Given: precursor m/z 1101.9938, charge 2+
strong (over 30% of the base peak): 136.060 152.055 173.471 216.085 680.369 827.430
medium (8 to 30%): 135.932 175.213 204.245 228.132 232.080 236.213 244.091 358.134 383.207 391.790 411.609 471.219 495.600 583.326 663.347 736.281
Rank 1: no reliable match
Precursor neutral mass: 2201.973 Da

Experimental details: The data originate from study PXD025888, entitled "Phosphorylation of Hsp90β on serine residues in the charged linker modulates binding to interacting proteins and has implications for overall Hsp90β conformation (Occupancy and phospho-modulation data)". The specimen is from Homo sapiens. The spectra were recorded on Orbitrap Fusion.